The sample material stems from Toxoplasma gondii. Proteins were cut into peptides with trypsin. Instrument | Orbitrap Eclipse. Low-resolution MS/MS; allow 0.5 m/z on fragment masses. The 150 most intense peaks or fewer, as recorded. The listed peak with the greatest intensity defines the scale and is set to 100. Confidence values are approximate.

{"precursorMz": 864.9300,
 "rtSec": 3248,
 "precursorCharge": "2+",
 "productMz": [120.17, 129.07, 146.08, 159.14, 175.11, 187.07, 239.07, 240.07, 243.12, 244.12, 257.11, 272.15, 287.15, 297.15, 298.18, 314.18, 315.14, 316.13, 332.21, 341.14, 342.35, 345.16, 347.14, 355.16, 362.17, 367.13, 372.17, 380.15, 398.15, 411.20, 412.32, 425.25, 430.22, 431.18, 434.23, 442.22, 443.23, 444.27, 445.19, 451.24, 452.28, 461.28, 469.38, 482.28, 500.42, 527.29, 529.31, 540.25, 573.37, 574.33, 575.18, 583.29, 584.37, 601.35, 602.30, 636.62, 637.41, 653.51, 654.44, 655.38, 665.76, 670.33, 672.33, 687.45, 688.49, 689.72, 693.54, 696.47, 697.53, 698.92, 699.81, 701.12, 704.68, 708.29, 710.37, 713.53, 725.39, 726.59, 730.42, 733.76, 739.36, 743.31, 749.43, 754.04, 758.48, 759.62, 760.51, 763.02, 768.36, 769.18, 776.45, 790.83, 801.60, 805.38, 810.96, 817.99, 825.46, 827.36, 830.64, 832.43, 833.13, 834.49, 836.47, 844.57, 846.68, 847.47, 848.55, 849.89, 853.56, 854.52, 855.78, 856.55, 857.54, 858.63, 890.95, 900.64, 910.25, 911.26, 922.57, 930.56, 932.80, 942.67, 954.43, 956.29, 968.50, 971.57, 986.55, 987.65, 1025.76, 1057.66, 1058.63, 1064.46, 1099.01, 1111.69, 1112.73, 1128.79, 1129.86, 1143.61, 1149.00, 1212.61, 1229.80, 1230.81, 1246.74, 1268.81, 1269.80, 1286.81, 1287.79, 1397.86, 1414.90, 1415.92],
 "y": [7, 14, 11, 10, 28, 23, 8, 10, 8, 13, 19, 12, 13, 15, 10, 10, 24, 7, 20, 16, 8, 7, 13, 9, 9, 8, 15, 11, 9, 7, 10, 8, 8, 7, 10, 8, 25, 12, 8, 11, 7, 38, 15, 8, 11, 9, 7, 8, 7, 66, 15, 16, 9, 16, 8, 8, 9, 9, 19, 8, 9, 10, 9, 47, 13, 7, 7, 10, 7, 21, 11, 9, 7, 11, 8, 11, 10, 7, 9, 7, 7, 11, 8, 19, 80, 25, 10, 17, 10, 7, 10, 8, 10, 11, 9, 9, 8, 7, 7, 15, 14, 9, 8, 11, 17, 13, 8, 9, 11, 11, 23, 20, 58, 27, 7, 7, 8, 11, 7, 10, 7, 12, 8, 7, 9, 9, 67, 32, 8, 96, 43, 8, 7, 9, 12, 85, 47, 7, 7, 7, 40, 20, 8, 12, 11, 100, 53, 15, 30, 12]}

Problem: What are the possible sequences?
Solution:
#1 ADQQGTAAEVAILNGDR, confident

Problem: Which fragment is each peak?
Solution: 175.11 (y(1)) | 347.14 (y(3)) | 461.28 (y(4)) | 574.33 (y(5)) | 687.45 (y(6)) | 758.48 (y(7)) | 857.54 (y(8)) | 986.55 (y(9)) | 1057.66 (y(10)) | 529.31 (y(10)^2) | 1128.79 (y(11)) | 1229.80 (y(12)) | 1286.81 (y(13)) | 1414.90 (y(14)) | 187.07 (b(2)) | 315.14 (b(3)) | 443.23 (b(4)) | 500.42 (b(5)) | 601.35 (b(6)) | 672.33 (b(7)) | 743.31 (b(8)) | 971.57 (b(10)) | 1111.69 (y(11)-17) | 1212.61 (y(12)-17) | 297.15 (b(3)-18) | 425.25 (b(4)-18) | 482.28 (b(5)-18) | 583.29 (b(6)-18) | 654.44 (b(7)-18) | 725.39 (b(8)-18) | 854.52 (b(9)-18) | 954.43 (b(10)-17) | 159.14 (a(2)) | 287.15 (a(3)) | 573.37 (a(6)) | 575.18 (y(5) isotope) | 602.30 (b(6) isotope) | 688.49 (y(6) isotope) | 759.62 (y(7) isotope) | 858.63 (y(8) isotope) | 987.65 (y(9) isotope) | 1058.63 (y(10) isotope) | 1129.86 (y(11) isotope) | 1230.81 (y(12) isotope) | 1287.79 (y(13) isotope) | 1415.92 (y(14) isotope)

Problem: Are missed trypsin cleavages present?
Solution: Count: 0.

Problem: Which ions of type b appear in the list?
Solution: b2, b3, b4, b5, b6, b7, b8 and b10.

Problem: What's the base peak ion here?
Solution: The identity of the m/z 1286.81 peak is y(13): the last 13 residues (GTAAEVAILNGDR), charge 1+.